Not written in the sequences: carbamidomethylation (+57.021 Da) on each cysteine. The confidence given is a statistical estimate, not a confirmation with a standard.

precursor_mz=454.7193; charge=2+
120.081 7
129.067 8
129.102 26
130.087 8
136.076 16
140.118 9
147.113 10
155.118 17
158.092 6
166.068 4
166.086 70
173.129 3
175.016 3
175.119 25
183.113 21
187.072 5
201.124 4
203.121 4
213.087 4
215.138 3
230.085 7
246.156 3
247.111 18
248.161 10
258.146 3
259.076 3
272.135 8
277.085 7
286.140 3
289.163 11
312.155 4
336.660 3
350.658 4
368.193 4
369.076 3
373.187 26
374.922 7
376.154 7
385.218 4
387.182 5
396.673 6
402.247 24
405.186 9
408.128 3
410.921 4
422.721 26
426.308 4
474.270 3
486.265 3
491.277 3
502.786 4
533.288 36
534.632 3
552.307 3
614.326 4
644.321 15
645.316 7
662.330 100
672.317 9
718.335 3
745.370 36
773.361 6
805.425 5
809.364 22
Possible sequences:
1. VM[Oxidation]EMLNR: near certain, 99%
Residues whose order the peaks leave open: none
Assigned peaks:
120.081 7 unassigned
129.067 8 unassigned
129.102 26 unassigned
130.087 8 unassigned
136.076 16 unassigned
140.118 9 unassigned
147.113 10 unassigned
155.118 17 unassigned
158.092 6 y1-NH3
166.068 4 unassigned
166.086 70 unassigned
173.129 3 unassigned
175.016 3 unassigned
175.119 25 y1
183.113 21 b2-CH4SO
187.072 5 unassigned
201.124 4 unassigned
203.121 4 unassigned
213.087 4 unassigned
215.138 3 unassigned
230.085 7 unassigned
246.156 3 unassigned
247.111 18 b2
248.161 10 unassigned
258.146 3 unassigned
259.076 3 unassigned
272.135 8 y2-NH3
277.085 7 unassigned
286.140 3 unassigned
289.163 11 y2
312.155 4 b3-CH4SO
336.660 3 unassigned
350.658 4 unassigned
368.193 4 unassigned
369.076 3 unassigned
373.187 26 y6-CH4SO^2
374.922 7 unassigned
376.154 7 b3
385.218 4 y3-NH3
387.182 5 unassigned
396.673 6 y6-NH3^2
402.247 24 y3
405.186 9 y6^2
408.128 3 M[Oxidation]EM internal
410.921 4 unassigned
422.721 26 p-CH4SO^2
426.308 4 unassigned
474.270 3 unassigned
486.265 3 unassigned
491.277 3 unassigned
502.786 4 unassigned
533.288 36 y4
534.632 3 unassigned
552.307 3 unassigned
614.326 4 unassigned
644.321 15 y5-H2O
645.316 7 unassigned
662.330 100 y5
672.317 9 unassigned
718.335 3 unassigned
745.370 36 y6-CH4SO
773.361 6 unassigned
805.425 5 unassigned
809.364 22 y6

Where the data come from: Sample conditions: organism: Nicotiana benthamiana. Proteins were cut into peptides with trypsin. Instrument and fragmentation method: Orbitrap Exploris 480, HCD.